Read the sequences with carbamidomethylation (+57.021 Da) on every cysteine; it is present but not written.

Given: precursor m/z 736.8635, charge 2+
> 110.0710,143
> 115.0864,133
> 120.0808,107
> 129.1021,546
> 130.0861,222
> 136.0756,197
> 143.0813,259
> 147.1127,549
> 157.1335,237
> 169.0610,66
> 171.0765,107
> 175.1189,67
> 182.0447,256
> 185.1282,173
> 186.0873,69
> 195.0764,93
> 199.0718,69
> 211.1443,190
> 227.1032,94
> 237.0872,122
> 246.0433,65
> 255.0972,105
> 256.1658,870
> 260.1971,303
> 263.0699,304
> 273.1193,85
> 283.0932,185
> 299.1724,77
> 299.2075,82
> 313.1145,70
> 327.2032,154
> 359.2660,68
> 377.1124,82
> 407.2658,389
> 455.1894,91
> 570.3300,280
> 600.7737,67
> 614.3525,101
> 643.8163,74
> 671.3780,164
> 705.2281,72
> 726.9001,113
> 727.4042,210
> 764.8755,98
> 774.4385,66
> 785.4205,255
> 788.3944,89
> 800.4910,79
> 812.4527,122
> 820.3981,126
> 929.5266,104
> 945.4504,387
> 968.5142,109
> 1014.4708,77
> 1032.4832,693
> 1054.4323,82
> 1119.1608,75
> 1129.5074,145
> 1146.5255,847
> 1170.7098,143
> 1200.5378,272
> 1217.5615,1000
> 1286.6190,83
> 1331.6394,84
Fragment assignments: y(10) = 1217.5615, b(3) = 256.1658, y(9) = 1146.5255, y(8) = 1032.4832, y(1) = 147.1127, y(1)-H2O = 129.1021, y(3) = 407.2658, y(7) = 945.4504, y(2) = 260.1971, y(4) = 570.3300, y(10)-NH3 = 1200.5378, b(2) = 143.0813, y(6) = 785.4205, int(AI-CO) = 157.1335, y(1)-NH3 = 130.0861, Y immonium = 136.0756, int(AI) = 185.1282, y(5) = 671.3780, b(4) = 327.2032, y(9)-NH3 = 1129.5074, a(2) = 115.0864, F immonium = 120.0808, int(ANS) = 273.1193, a(4) = 299.2075, y(8)-H2O = 1014.4708, int(IAN) = 299.1724, int(AN) = 186.0873, y(10)-NH3^2 = 600.7737
Ranking: {"AAIANSCNTYFLK": 0.50, "AALANSCNTYFLK": 0.50}

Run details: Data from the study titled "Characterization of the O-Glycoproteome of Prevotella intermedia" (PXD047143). The sample was prepared from Prevotella intermedia ATCC 25611 = DSM 20706. Sample conditions: strain: ATCC 25611. Protease for the digest: trypsin. The data come from Orbitrap Fusion Lumos.